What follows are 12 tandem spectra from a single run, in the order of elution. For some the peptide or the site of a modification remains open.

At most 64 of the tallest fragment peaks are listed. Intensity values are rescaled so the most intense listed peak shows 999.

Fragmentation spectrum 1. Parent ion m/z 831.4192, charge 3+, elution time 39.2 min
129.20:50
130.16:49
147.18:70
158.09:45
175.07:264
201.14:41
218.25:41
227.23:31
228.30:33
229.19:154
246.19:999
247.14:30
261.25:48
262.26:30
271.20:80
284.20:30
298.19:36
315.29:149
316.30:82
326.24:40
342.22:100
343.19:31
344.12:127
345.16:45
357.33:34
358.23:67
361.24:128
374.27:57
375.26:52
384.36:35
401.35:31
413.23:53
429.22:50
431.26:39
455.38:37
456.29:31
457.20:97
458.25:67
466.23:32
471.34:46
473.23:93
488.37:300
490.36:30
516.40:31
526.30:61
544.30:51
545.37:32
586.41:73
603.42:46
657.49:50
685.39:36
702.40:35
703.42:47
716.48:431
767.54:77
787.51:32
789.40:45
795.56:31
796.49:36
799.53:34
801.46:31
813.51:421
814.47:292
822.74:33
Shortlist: {"C(+57.02)PGGSLLTMANVLSSGVGTGSSVPGGK as its M+2 isotope": 0.80}
Neutral mass: 2491.236 Da (M+2 peak)
Identified fragments:
ion	m/z
y5 2+	229.19
b3	315.29
a4	344.12
y5	457.20
y11 2+	473.23
y1	147.18
y4	358.23
y6-H2O	526.30
y6	544.30
y3	261.25
y9	789.40
b7	685.39
y18 2+	787.51

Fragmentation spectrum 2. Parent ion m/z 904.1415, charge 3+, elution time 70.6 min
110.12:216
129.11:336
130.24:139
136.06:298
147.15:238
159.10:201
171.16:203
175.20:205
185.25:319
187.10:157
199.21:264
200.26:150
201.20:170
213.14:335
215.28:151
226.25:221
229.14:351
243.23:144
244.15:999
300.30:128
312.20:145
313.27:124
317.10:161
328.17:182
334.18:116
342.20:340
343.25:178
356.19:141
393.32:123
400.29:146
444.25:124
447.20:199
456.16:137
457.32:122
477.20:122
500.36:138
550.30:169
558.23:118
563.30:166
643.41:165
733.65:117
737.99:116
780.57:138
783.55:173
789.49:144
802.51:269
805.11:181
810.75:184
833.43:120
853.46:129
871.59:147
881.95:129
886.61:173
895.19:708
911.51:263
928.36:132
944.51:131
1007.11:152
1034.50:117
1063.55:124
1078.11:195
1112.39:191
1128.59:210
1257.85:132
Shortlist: {"VLEITGPHSYEQVLQHVHHYVPK": 0.90}
Mods: none | Chemical formula: C125H188N34O34 | Backbone bonds with an ion: 8 of 22 | Neutral mass: 2709.403 Da
Identified fragments:
ion	m/z
y2	244.15
b3	342.20
y1-H2O	129.11
b2	213.14
a2	185.25
imm(Y)	136.06
y1	147.15
imm(H)	110.12
y19 2+	1128.59
y18 2+	1078.11
y3	343.25
y5	643.41
b18 2+	1034.50

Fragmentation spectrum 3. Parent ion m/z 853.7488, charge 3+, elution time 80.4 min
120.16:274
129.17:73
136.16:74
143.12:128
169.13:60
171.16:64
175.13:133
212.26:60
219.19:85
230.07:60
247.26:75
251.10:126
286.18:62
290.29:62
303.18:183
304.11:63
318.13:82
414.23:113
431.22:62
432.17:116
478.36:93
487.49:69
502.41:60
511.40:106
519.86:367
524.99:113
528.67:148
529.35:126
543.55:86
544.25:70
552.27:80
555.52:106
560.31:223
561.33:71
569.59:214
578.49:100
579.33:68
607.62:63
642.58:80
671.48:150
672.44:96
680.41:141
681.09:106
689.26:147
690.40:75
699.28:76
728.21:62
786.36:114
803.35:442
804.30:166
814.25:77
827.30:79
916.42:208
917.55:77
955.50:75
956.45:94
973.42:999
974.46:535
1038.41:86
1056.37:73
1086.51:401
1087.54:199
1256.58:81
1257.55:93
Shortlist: not identified
Neutral mass: 2558.225 Da

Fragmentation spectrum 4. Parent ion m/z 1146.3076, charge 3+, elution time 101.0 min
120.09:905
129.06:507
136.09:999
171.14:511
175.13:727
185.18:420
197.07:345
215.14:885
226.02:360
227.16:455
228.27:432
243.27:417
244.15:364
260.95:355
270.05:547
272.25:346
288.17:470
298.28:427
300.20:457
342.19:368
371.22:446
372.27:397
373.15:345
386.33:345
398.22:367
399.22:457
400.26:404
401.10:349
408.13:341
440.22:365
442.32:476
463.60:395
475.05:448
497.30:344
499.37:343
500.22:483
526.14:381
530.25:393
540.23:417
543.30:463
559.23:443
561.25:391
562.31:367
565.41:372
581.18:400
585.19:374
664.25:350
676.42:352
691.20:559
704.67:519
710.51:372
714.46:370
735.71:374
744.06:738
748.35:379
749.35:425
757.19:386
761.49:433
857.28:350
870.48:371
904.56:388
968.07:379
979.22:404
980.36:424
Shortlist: unassigned
Neutral mass: 3435.901 Da

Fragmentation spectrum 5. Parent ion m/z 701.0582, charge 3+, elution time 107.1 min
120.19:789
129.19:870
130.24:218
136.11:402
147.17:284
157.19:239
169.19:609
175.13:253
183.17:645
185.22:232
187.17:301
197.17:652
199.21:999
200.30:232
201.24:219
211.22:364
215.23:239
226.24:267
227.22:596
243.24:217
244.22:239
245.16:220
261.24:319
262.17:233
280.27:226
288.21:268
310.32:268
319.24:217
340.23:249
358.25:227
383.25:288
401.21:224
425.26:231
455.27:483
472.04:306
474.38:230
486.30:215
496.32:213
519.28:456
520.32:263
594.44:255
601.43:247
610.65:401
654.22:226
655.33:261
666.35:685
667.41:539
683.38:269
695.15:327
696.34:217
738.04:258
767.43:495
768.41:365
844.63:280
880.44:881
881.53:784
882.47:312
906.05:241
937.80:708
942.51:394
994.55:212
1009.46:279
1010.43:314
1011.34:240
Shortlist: {"LLIRNGRLQGVLLM(+15.99)GDC(+57.02)R as its M+1 isotope": 0.95}
Mods: oxidation on M14 and carbamidomethylation on C17 | Chemical formula: C88H158N30O25S2 | Backbone bonds with an ion: 7 of 17 | Neutral mass: 2100.153 Da (M+1 peak)
Identified fragments:
ion	m/z
a2	199.21
y7	880.44
y16 2+	937.80
b2	227.22
y6	767.43
b5 or b11 2+	610.65
p-H2O 3+	695.15
y1	175.13
b3	340.23
y1-H2O	157.19
y5	654.22
b4	496.32

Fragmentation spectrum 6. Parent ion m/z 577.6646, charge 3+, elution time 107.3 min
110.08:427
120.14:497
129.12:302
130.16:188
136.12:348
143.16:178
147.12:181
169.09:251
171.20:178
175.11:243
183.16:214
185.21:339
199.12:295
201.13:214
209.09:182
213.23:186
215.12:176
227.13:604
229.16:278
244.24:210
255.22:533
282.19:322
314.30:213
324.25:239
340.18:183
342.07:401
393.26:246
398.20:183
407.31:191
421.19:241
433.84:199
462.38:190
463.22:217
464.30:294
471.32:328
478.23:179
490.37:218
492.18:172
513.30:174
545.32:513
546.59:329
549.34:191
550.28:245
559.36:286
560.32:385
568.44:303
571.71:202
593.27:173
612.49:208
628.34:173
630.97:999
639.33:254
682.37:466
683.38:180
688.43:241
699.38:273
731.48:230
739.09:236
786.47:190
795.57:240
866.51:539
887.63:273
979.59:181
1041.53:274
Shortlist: {"(+26.02)-LDSEPALIALHSLLGR": 0.90}
Mods: an acetaldehyde adduct on the N-terminus | Backbone bonds with an ion: 11 of 15 | Neutral mass: 1729.972 Da
Identified fragments:
ion	m/z
y12 2+	630.97
a2	227.13
y8	866.51
b2	255.22
y5	545.32
y6	682.37
imm(H)	110.08
b3	342.07
y10 2+	546.59
b4	471.32
b5	568.44
y13 3+	464.30
b6	639.33
b5-H2O	550.28
y1	175.11
y12 3+	421.19
y7	795.57
b3-H2O	324.25
y14 2+	739.09
y9 2+	490.37
a3	314.30
p-H2O 3+	571.71
y9	979.59
y6 isotope	683.38
y2-NH3	215.12
b12-H2O 2+	628.34

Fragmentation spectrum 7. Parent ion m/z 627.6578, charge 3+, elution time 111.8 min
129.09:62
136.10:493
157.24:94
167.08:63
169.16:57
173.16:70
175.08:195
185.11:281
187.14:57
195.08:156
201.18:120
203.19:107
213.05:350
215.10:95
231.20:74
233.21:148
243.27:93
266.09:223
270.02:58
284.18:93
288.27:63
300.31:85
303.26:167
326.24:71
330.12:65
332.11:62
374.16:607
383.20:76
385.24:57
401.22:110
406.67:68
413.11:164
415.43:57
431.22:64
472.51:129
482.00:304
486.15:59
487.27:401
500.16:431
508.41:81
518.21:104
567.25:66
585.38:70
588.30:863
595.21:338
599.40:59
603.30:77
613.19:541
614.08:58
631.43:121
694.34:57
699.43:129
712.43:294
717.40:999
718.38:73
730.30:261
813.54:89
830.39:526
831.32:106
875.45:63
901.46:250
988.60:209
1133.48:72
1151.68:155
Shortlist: {"(+27.99)-STAETIVYSALETLAQR": 0.45, "S(+27.99)TAETIVYSALETLAQR": 0.30}
The site of the modification is ambiguous.
Neutral mass: 1879.952 Da
Identified fragments for the leading candidate:
ion	m/z
y6	717.40
y5	588.30
y3	374.16
b6-H2O	613.19
y7	830.39
imm(Y)	136.10
b5-H2O	500.16
y4	487.27
b9-H2O 2+	482.00
b7	730.30
y8	901.46
y9	988.60
y1	175.08
y2	303.26
y10	1151.68
y6-H2O	699.43
y7 isotope	831.32
b5	518.21
a6	603.30
y6 isotope	718.38
y10-H2O 2+	567.25
b3-H2O	270.02
b6-H2O isotope	614.08

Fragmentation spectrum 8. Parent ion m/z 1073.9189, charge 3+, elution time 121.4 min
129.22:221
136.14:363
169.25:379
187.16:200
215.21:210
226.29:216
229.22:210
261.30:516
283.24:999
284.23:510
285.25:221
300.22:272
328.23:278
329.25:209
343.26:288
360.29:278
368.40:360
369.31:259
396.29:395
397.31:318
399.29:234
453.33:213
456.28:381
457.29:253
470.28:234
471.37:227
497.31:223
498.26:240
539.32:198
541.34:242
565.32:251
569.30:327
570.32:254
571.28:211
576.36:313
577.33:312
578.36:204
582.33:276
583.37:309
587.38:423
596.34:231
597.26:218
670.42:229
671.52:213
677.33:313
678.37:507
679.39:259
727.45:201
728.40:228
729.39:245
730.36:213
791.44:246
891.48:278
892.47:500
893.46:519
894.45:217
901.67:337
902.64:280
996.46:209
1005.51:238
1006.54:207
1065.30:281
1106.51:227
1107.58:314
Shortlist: {"LDAVC(+57.02)KEHALNVEIVAEIDGLALLMRAVR as its M+1 isotope": 0.30}
Neutral mass: 3218.735 Da (M+1 peak)
Identified fragments:
ion	m/z
b10 2+	569.30
y3-NH3	328.23
b3	300.22
b4	399.29
y6-NH3	728.40
b2	229.22
a9	996.46
y6-H2O	727.45

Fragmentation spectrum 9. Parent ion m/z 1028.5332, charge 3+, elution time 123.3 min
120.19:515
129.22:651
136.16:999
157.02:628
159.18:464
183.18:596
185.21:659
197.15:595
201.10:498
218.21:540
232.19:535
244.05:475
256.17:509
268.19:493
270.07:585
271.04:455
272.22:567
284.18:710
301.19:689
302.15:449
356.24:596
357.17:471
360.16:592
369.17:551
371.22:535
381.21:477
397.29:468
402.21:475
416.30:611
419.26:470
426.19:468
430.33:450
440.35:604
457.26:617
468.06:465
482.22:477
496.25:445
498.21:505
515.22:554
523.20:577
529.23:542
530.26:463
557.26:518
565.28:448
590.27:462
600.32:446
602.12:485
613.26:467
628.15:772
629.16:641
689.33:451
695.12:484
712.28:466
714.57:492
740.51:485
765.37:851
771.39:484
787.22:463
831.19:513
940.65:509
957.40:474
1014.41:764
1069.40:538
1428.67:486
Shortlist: {"LDNGDLMIHLHAPDLGSLNSGSLVYFRK as its M+1 isotope": 0.25}
Neutral mass: 3082.578 Da (M+1 peak)
Identified fragments:
ion	m/z
imm(Y)	136.16
b6	628.15
b19 2+	1014.41
b5	515.22
imm(F)	120.19
a2	201.10
b13 2+ or y13 2+	714.57
y14 2+	771.39
b18 2+	957.40
y4	613.26
y5	712.28

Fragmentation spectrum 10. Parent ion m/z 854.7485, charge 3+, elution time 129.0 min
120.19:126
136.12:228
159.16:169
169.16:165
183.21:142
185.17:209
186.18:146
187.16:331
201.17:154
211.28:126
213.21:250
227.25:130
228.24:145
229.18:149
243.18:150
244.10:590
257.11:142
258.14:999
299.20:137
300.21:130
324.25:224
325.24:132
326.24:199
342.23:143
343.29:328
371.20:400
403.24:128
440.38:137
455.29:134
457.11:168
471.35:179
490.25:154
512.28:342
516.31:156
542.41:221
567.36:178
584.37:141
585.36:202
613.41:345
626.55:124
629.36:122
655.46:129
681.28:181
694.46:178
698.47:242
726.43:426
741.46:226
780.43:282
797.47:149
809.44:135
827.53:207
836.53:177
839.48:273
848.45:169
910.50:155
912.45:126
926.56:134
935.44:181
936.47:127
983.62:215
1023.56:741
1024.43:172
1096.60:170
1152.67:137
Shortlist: not identified
Neutral mass: 2561.224 Da

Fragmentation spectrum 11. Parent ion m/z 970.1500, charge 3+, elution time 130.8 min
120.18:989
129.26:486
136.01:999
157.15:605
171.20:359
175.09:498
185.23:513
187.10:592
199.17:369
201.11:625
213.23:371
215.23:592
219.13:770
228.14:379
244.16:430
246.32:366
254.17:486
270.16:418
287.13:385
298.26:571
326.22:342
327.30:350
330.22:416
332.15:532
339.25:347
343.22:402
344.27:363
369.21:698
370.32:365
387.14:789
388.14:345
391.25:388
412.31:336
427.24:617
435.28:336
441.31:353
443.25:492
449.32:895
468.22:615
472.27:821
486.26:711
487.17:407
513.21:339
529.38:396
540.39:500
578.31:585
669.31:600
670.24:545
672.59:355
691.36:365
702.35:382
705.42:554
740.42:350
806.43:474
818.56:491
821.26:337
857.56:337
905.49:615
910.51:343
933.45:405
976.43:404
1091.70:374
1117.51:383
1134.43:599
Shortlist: {"VDVTAPSLEIEGLYDATGTAVDIESGTGK": 0.90}
Mods: none | Chemical formula: C125H202N30O49 | Backbone bonds with an ion: 9 of 28 | Neutral mass: 2907.428 Da
Identified fragments:
ion	m/z
imm(Y)	136.01
y5	449.32
b5	486.26
y9	905.49
y12	1134.43
b2	215.23
a2	187.10
y6	578.31
y8	806.43
y10	976.43
y7	691.36

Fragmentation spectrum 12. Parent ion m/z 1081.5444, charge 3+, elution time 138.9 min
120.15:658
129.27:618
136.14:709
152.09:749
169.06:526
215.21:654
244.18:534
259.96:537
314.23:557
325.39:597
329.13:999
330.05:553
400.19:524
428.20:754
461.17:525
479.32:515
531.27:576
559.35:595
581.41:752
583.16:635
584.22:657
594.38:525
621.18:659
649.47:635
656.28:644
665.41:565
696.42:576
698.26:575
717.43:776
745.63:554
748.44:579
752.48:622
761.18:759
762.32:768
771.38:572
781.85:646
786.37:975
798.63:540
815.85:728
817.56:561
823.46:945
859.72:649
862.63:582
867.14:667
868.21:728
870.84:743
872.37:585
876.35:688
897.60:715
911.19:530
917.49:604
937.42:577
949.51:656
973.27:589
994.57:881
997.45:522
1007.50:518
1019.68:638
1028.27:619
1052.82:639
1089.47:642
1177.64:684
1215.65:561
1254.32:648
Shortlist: unidentified
Neutral mass: 3241.611 Da

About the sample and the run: For digestion, trypsin was used. Data acquired on Orbitrap Fusion Lumos. Fragment tolerance: 0.5 m/z.